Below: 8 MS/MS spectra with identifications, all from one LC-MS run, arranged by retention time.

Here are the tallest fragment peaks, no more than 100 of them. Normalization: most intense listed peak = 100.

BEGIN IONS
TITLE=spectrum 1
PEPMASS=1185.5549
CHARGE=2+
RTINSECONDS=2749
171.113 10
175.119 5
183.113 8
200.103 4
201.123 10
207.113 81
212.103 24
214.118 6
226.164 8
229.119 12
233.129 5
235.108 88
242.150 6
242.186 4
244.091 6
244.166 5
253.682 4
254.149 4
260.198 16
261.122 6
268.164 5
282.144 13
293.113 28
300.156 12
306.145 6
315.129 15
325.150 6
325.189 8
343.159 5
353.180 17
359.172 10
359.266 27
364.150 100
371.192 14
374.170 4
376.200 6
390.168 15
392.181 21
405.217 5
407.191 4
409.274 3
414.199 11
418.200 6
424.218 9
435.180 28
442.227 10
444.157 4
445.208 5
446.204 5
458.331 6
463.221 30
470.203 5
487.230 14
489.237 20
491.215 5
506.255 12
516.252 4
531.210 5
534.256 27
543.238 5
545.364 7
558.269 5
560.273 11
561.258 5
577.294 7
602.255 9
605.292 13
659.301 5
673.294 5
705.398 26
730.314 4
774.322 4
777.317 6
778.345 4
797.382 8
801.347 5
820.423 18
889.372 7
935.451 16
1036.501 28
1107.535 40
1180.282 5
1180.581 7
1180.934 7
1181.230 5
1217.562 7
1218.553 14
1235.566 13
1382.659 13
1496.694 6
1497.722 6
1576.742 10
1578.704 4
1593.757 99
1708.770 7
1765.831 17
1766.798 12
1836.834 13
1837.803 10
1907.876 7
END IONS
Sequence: AYEVAAGDPNFQATDDC[+57.0215]SVVLK
Reliability: 99%
Not ruled out: -
Monoisotopic mass: 2369.0845 Da
Annotation: b3 364.150, y14 1593.757, b2 235.108, a2 207.113, y10 1107.535, b4 463.221, y9 1036.501, internal YE 293.113, y3 359.266, b5 534.256, y6 705.398, internal PN 212.103, internal YEV 392.181, y7 820.423, y2 260.198, y8 935.451, internal AAGD 315.129, internal EVAA 371.192, internal PNFQ 487.230, y11-NH3 1218.553, b6 605.292, y17 1836.834, internal EVA-H2O 282.144, y12 1382.659, internal EV 229.119, internal EVA 300.156, internal PNF 359.172, internal EV-CO 201.123, y14-NH3 1576.742, internal VA 171.113, y14²⁺ 797.382, a6 577.294, y5 545.364, y15 1708.770, y18 1907.876, internal AGD 244.091, y4 458.331, internal VAA 242.150, y13 1496.694, internal PNFQA 558.269, internal C[+57.0215]SVV 446.204, b4-H2O 445.208, y2-H2O 242.186, internal YEV-H2O 374.170, b5-H2O 516.252, internal QA 200.103

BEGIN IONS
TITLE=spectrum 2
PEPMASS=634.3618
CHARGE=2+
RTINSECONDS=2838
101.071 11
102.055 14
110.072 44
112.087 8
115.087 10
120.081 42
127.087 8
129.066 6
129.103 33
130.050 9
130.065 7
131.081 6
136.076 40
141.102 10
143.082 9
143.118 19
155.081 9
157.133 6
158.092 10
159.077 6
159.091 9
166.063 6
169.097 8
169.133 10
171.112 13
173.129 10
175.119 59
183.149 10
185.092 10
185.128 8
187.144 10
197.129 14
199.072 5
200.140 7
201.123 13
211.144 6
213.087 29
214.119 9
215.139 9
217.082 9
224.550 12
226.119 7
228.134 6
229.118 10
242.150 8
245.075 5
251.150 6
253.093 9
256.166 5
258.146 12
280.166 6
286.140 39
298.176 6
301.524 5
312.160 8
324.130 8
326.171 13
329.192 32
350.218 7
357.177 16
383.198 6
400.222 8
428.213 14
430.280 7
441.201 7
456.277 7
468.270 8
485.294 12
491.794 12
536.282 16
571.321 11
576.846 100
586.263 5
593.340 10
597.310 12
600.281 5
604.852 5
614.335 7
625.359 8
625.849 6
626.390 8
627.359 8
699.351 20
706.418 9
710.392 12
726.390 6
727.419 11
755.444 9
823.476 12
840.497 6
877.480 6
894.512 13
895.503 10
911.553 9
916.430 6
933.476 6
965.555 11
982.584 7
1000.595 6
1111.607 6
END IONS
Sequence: DGLAALLERPGR
Reliability: 99%
Not ruled out: -
Monoisotopic mass: 1266.7044 Da
Annotation: y11²⁺ 576.846, y1 175.119, b3 286.140, y3 329.192, b4 357.177, imm E 102.055, b5 428.213, y8-NH3 894.512, y9²⁺ 491.794, y4 485.294, y5-NH3 597.310, a3 258.146, y7-NH3 823.476, y6-NH3 710.392, y6 727.419, y9-NH3 965.555, y1-NH3 158.092, y8 911.553, imm R-NH3 112.087, a5 400.222, p-H2O²⁺ 625.359, internal GLA 242.150, y4-NH3 468.270, y8²⁺ 456.277, y9 982.584, y5 614.335, p-NH3²⁺ 625.849, y7 840.497, internal LAA 256.166

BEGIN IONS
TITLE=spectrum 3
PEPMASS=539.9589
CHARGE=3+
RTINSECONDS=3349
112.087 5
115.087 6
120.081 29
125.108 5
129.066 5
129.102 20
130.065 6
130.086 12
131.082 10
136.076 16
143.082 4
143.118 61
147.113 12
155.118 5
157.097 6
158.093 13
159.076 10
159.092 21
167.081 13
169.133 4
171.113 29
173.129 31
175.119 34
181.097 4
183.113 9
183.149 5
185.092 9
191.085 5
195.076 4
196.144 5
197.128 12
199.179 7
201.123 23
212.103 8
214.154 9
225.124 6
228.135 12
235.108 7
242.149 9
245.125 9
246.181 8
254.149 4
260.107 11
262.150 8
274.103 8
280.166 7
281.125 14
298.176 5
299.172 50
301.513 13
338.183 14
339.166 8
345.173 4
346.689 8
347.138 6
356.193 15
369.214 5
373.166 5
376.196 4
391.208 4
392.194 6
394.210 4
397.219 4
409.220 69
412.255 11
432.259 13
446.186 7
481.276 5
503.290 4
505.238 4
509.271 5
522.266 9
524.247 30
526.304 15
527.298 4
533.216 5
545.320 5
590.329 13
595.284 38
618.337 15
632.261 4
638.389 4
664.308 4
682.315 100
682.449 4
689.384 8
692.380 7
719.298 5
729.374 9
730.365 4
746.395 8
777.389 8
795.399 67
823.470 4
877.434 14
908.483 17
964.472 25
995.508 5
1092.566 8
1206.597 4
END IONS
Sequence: AVQINPSILSADFSR
Reliability: 99%
Not ruled out: -
Monoisotopic mass: 1616.8522 Da
Annotation: y6 682.315, y3 409.220, y7 795.399, a2 143.118, b3 299.172, y5 595.284, y1 175.119, y4 524.247, imm F 120.081, b2 171.113, y8 908.483, b5 526.304, internal QIN 356.193, y1-NH3 158.093, internal PS-H2O 167.081, internal VQ 228.135, b4 412.255, internal SA-CO 131.082, internal SA 159.076, internal QI 242.149, y2-NH3 245.125, internal QI-CO 214.154, internal PS 185.092, internal NP 212.103, internal SAD 274.103, y2 262.150, y10 1092.566, y7-H2O 777.389, internal FS 235.108, internal PSI-H2O 280.166, internal PS-CO 157.097, y3-NH3 392.194, internal PSI 298.176, y9 995.508, imm R-NH3 112.087, b5-NH3 509.271, b8 823.470, y3-H2O 391.208, y6-H2O 664.308
Another precursor seems to contribute: LSMQWWVK, charge 2, m/z 539.28; its peaks: y1 147.113, b2 201.123, y2 246.181, y3 432.259, y4 618.337, y5 746.395, y6 877.434, y7 964.472

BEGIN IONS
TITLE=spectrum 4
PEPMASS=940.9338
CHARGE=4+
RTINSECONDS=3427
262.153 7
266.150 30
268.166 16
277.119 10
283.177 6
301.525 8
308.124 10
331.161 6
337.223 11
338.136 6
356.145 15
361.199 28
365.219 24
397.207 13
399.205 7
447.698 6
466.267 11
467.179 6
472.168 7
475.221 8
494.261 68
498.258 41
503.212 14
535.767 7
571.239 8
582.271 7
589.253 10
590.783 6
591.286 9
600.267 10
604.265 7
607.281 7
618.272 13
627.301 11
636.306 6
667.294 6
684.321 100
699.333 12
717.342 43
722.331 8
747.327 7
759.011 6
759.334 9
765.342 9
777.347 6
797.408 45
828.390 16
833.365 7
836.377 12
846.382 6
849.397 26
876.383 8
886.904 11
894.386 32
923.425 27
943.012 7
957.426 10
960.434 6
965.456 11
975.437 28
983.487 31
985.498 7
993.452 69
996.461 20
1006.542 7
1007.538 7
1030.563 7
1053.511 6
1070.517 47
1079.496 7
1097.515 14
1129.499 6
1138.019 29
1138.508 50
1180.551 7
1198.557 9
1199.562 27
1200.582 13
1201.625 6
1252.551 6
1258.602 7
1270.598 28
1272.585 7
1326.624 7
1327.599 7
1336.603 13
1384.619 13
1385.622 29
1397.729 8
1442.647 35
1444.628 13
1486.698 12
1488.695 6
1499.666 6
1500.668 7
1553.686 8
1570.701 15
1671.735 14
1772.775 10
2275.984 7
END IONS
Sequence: FEKSDGTEVPPAVEPEEFTTQGDAESWIGEHWR
Reliability: 99%
Not ruled out: -
Monoisotopic mass: 3759.6965 Da
Annotation: y5 684.321, b9 993.452, internal PPAVE 494.261, y8 1070.517, y6 797.408, y3 498.258, y12 1442.647, b8 894.386, y7 983.487, internal PPA 266.150, y11 1385.622, y19²⁺ 1138.019, y2 361.199, y10 1270.598, b9-H2O 975.437, y24³⁺ 923.425, y9 1199.562, internal VPPA 365.219, internal PAV 268.166, internal EPE 356.145, y13 1570.701, internal PEEF 503.212, y14 1671.735, y24²⁺ 1384.619, internal PAVE 397.207, b14 1486.698, y14²⁺ 836.377, a9 965.456, y15²⁺ 886.904, y4 627.301, b2 277.119, b7 765.342, y9-H2O²⁺ 591.286, y13-NH3 1553.686, b4-NH3 475.221, b8-H2O 876.383, y6²⁺ 399.205, internal PEEFT 604.265, b5 607.281, b24-H2O²⁺ 1272.585, b12 1258.602, y8²⁺ 535.767, b7-H2O 747.327, y23-NH3²⁺ 1327.599, internal KSD 331.161, y5-NH3 667.294, y16²⁺ 960.434, y13-NH3²⁺ 777.347, b8²⁺ 447.698, y19-NH3²⁺ 1129.499, y19³⁺ 759.011, internal EPE-H2O 338.136

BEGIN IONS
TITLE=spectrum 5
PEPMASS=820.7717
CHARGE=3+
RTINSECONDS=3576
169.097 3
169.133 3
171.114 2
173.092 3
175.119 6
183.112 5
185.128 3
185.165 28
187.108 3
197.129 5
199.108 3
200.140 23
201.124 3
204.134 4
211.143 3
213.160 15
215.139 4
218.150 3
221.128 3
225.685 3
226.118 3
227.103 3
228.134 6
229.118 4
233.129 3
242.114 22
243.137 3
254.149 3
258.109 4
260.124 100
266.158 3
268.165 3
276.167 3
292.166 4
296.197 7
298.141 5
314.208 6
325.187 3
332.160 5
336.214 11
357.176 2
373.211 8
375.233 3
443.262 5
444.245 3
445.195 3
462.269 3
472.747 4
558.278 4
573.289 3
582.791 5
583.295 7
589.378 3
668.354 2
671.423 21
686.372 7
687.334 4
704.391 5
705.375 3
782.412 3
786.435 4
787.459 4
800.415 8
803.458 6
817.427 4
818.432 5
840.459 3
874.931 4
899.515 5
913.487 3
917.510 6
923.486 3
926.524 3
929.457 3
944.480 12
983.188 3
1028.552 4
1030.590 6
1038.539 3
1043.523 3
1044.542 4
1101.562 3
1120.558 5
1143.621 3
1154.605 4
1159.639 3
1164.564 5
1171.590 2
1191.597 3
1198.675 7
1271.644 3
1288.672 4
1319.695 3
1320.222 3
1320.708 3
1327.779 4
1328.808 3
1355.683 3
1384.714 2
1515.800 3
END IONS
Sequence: VLTFKDVNIEELNKSDLELPGS
Reliability: 99%
Not ruled out: -
Monoisotopic mass: 2459.2795 Da
Annotation: y3 260.124, a2 185.165, internal NI-CO 200.140, y3-H2O 242.114, b2 213.160, y4 373.211, b3-H2O 296.197, b8 917.510, b9 1030.590, internal NI 228.134, b7 803.458, b3 314.208, b8-H2O 899.515, b6 704.391, internal LT-H2O 197.129, b4-H2O 443.262, b11 1288.672, b7-NH3 786.435, y11-H2O 1154.605, internal LT 215.139, internal DL 229.118, b18²⁺ 1044.542, internal LPG 268.165, b10 1159.639, b13 1515.800, b16²⁺ 923.486, internal KSDL 444.245, internal DL-CO 201.124, internal SDLE 445.195, internal LP 211.143, b11-NH3 1271.644, b5 589.378, b12-NH3 1384.714, internal NIE 357.176

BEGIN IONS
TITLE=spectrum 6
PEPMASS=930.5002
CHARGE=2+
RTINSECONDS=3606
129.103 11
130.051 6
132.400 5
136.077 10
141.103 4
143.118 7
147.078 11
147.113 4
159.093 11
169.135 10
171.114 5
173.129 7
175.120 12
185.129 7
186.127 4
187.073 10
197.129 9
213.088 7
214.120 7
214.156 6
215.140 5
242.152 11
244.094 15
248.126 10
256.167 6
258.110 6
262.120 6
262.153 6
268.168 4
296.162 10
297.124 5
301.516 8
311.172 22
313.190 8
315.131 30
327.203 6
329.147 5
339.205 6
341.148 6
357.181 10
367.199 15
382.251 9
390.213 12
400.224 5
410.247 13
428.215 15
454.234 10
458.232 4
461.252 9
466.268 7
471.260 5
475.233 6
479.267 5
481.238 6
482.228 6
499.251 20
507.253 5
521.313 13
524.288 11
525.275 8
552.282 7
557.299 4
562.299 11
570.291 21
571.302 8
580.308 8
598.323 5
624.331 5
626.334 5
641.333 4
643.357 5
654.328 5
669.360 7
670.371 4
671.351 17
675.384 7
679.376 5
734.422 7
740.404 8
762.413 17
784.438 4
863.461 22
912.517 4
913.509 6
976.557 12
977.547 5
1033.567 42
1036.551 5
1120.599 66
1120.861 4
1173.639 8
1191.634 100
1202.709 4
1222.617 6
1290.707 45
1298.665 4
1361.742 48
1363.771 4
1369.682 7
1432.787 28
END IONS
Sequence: ADQLAAVASGLTSLTAGASR
Reliability: 99%
Not ruled out: -
Monoisotopic mass: 1858.9749 Da
Annotation: y13 1191.634, y12 1120.599, y15 1361.742, y14 1290.707, y11 1033.567, b3 315.131, y16 1432.787, y9 863.461, b6 570.291, b5 499.251, y8 762.413, internal DQ 244.094, b4 428.215, y1 175.120, y10 976.557, y4 390.213, y6 562.299, internal QL 242.152, b2 187.073, internal DQL 357.181, y5 461.252, internal LT-H2O 197.129, b8 740.404, internal QLA 313.190, y13-H2O 1173.639, b7 669.360, b6-H2O 552.282, y7 675.384, internal AV-CO 143.118, internal LA 185.129, y2 262.153, b5-H2O 481.238, internal LAA 256.167, internal QL-CO 214.156, b5-NH3 482.228, a5 471.260, internal AV 171.114, a4 400.224, b3-H2O 297.124, internal LT 215.140

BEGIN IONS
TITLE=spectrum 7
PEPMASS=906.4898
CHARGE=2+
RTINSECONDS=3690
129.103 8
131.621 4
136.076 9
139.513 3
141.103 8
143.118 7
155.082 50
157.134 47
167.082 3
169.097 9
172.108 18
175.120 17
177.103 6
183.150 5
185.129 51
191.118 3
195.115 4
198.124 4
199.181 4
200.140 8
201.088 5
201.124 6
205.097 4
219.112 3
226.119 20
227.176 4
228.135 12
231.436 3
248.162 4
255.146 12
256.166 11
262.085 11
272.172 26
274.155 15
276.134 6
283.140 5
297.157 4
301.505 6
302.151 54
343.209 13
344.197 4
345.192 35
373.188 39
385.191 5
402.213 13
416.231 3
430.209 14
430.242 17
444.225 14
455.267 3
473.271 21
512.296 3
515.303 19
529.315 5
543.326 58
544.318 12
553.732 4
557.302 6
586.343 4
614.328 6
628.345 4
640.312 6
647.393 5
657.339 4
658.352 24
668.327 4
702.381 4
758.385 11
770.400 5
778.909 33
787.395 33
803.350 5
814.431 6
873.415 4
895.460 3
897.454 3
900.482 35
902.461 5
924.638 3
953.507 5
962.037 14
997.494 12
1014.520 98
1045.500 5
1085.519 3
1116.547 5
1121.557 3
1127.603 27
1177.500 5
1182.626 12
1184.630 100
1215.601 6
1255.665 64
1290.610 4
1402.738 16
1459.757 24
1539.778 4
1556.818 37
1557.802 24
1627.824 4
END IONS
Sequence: AIAPGFAGINLEDISAPR
Reliability: 99%
Not ruled out: -
Monoisotopic mass: 1810.9577 Da
Annotation: y11 1184.630, y9 1014.520, y12 1255.665, y5 543.326, internal PGF 302.151, b2 185.129, internal PG 155.082, a2 157.134, internal APGF 373.188, y15 1556.818, y8 900.482, y7 787.395, y15²⁺ 778.909, y10 1127.603, y2 272.172, y6 658.352, y14 1459.757, internal APG 226.119, y4 430.242, y1 175.120, y13 1402.738, internal PGFAG 430.209, y3 343.209, internal IN 228.135, y2-NH3 255.146, y9-NH3 997.494, b3 256.166, internal AP 169.097, internal AP-CO 141.103, internal IN-CO 200.140, internal IS 201.124, y16²⁺ 814.431, internal GFA 276.134, internal GF-CO 177.103, y15-NH3²⁺ 770.400, b7 628.345, internal GF 205.097, y15-NH3 1539.778, internal FA 219.112, b10-NH3 895.460, internal FA-CO 191.118

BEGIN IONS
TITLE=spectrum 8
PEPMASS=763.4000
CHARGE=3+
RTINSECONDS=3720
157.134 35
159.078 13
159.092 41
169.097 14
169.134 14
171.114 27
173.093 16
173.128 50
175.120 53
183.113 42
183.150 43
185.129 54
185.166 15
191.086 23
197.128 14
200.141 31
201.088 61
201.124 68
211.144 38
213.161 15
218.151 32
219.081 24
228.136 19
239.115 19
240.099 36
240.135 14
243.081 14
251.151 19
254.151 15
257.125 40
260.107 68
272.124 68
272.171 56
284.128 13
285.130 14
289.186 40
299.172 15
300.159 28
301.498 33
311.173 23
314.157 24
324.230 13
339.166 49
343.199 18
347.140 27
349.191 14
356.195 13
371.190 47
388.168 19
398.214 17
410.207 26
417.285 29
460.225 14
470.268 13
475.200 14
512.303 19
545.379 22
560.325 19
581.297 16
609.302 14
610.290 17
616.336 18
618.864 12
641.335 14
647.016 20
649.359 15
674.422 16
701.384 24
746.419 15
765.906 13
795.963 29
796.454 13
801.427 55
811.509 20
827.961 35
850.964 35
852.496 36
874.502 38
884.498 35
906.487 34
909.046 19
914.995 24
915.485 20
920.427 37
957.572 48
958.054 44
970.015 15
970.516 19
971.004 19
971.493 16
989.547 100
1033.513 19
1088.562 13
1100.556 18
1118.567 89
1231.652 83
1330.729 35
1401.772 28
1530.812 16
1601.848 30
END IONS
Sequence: LSMQQVAEAVIEDAEEKKAAK
Reliability: 99%
Not ruled out: -
Monoisotopic mass: 2287.1730 Da
Annotation: y9 989.547, y10 1118.567, y11 1231.652, internal AEA 272.124, b2 201.124, y15²⁺ 801.427, a2 173.128, b2-H2O 183.113, y3 289.186, y8 874.502, y16²⁺ 850.964, y12 1330.729, y17-NH3²⁺ 906.487, y2 218.151, y2-H2O 200.141, y15 1601.848, y4 417.285, internal VAE 300.159, y13 1401.772, internal SMQ 347.140, y17²⁺ 914.995, y13²⁺ 701.384, b3-H2O 314.157, y5 545.379, y18-NH3²⁺ 970.516, internal MQQ 388.168, y10-H2O 1100.556, y11²⁺ 616.336, y14 1530.812, y6 674.422, internal QVA 299.172, y18-H2O²⁺ 970.015, internal SMQQ 475.200, b4 460.225, internal QQV 356.195, y14²⁺ 765.906

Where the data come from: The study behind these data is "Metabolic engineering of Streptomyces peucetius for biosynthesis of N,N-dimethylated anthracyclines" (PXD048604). Taxonomy: Streptomyces peucetius subsp. caesius. Cleaved with trypsin. Instrument: Q Exactive HF; fragmentation: HCD.